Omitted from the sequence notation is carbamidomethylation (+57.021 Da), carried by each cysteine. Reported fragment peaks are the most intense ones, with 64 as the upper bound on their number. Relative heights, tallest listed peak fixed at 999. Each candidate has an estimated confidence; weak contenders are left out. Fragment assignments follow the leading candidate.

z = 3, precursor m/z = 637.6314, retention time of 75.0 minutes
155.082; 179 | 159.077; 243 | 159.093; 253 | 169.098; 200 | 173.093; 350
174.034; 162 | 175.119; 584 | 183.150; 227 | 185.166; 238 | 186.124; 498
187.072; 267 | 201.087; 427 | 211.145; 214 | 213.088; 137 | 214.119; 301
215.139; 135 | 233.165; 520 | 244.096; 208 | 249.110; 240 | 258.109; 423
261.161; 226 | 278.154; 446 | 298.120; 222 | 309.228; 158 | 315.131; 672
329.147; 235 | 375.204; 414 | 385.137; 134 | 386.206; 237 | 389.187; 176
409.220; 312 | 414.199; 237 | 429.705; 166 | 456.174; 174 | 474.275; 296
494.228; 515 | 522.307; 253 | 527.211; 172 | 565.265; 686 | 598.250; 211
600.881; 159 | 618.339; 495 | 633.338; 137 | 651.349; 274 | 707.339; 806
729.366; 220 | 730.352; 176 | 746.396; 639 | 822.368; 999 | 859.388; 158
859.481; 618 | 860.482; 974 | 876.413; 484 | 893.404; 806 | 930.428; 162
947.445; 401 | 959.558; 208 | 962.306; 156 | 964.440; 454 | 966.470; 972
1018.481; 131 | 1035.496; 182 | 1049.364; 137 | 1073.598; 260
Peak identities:
278.154,y2 +MK
494.228,y4 +SE
565.265,y5 +A
707.339,y7 +AA
822.368,y8 +D
893.404,y9 +A
964.440,y10 +A
261.161,b2 +FL
375.204,b3 +N
474.275,b4 +V
876.413,b8
947.445,b9 +A
1018.481,b10 +A
389.187,y3-H2O
729.366,b7-H2O
859.388,b8-NH3
930.428,b9-NH3
233.165,a2
214.119,int. AAA
258.109,int. AAD
329.147,int. NVN[+0.9840]
Ranking: {"FLNVN[+0.9840]GTEAAADAAASEMK": "95%"}
Precursor mass error: -0.2 ppm; Explained intensity: 41%; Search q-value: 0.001; Taxon: Chlamydomonas reinhardtii; Neutral mass: 1909.872 Da; Order not fixed by the main ion series: F1-L2, N5-E8, S16-E17, M18-K19

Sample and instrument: The origin of the sample is Chlamydomonas reinhardtii. Protease used: trypsin. The instrument used was Orbitrap Exploris 480.